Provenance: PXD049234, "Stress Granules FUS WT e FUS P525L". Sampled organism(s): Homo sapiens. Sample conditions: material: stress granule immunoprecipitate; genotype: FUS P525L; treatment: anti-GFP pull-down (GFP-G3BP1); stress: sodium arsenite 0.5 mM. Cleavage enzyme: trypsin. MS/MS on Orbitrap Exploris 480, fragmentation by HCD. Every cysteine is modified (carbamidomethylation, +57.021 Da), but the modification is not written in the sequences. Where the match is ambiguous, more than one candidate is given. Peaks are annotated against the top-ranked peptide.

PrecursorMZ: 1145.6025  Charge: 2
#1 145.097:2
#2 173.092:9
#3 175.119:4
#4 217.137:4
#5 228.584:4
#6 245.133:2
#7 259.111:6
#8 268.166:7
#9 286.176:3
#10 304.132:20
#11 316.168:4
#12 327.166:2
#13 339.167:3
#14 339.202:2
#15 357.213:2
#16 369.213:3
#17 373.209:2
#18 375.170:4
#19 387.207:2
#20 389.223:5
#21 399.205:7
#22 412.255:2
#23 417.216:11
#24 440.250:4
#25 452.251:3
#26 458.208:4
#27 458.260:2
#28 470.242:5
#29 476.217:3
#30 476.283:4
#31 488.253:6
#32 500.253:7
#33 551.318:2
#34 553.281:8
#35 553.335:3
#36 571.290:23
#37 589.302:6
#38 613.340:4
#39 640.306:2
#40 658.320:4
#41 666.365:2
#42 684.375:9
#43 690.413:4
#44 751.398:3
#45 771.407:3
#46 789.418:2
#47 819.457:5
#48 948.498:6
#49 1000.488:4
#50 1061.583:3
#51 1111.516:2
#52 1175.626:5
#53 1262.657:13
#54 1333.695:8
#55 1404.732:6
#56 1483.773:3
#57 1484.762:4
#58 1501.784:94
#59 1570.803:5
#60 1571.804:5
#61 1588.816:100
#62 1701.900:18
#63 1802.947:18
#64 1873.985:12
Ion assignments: 175.119 -> y1 +R, 476.283 -> y4 +STL, 690.413 -> y6 +TL, 819.457 -> y7 +E, 948.498 -> y8 +E, 1061.583 -> y9 +I, 1175.626 -> y10 +N, 1262.657 -> y11 +S, 1333.695 -> y12 +A, 1404.732 -> y13 +A, 1501.784 -> y14 +P, 751.398 -> y14++, 1588.816 -> y15 +S, 1701.900 -> y16 +I, 1802.947 -> y17 +T, 1873.985 -> y18 +A, 173.092 -> b2 +TA, 304.132 -> b3 +M, 417.216 -> b4 +I, 488.253 -> b5 +A, 589.302 -> b6 +T, 789.418 -> b8 +IS, 1483.773 -> y14-H2O, 1484.762 -> y14-NH3, 1570.803 -> y15-H2O, 1571.804 -> y15-NH3, 399.205 -> b4-H2O, 470.242 -> b5-H2O, 571.290 -> b6-H2O, 684.375 -> b7-H2O, 771.407 -> b8-H2O, 145.097 -> a2, 389.223 -> a4, 217.137 -> internal MI-CO, 245.133 -> internal MI, 268.166 -> internal IAT-H2O, 286.176 -> internal IAT, 316.168 -> internal AMI, 327.166 -> internal SPAA, 369.213 -> internal ISPA, 373.209 -> internal ATIS, 387.207 -> internal AMIA
Proposed peptide: TAMIATISPAASNIEETLSTLR
Confidence: 99%
Intensity explained: 85%
Cleavages seen: 17 of 21
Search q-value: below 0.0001
Protein: Kinesin-like protein KIF14 (KIF14, Q15058)
Residues: 672-693
Protein's organism: Homo sapiens